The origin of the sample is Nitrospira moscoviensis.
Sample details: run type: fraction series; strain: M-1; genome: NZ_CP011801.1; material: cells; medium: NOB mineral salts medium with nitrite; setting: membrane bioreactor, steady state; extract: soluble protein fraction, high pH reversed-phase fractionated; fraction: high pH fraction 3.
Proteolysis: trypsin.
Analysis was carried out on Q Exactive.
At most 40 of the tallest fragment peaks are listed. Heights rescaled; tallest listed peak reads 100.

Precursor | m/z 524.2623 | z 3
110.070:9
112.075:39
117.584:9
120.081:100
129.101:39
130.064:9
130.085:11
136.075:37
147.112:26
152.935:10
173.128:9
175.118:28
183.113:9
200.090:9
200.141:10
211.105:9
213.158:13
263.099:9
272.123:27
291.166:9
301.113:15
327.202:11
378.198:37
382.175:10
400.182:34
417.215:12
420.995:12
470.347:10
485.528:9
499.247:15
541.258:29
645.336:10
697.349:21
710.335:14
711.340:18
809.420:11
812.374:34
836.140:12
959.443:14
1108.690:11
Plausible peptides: {"VGDQVLFDK[+27.9949]YSGSK": "90%"}
PTMs: formylation on K9
Formula: C70H107N17O24
Mass error: -1.5 ppm
Share of listed intensity explained: 63%
Cleavages seen: 10 of 13
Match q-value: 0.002
Source protein: Co-chaperonin GroES (groS, A0A0K2GAU8)
Location: 64-77
Species: Nitrospira moscoviensis
Observed mass: 1569.765 Da
Order taken from the database: V1-D3, G12-S13
Peak identities:
110.070:9 [?]
112.075:39 [?]
117.584:9 [?]
120.081:100 [immonium F]
129.101:39 [a2]
130.064:9 [?]
130.085:11 [y1-NH3]
136.075:37 [immonium Y]
147.112:26 [y1]
152.935:10 [?]
173.128:9 [?]
175.118:28 [?]
183.113:9 [?]
200.090:9 [?]
200.141:10 [?]
211.105:9 [?]
213.158:13 [internal VL]
263.099:9 [internal FD]
272.123:27 [b3]
291.166:9 [y3]
301.113:15 [internal GDQ]
327.202:11 [?]
378.198:37 [y4]
382.175:10 [b4-H2O]
400.182:34 [b4]
417.215:12 [?]
420.995:12 [?]
470.347:10 [?]
485.528:9 [?]
499.247:15 [b5]
541.258:29 [y5]
645.336:10 [?]
697.349:21 [y6]
710.335:14 [?]
711.340:18 [?]
809.420:11 [?]
812.374:34 [y7]
836.140:12 [?]
959.443:14 [y8]
1108.690:11 [?]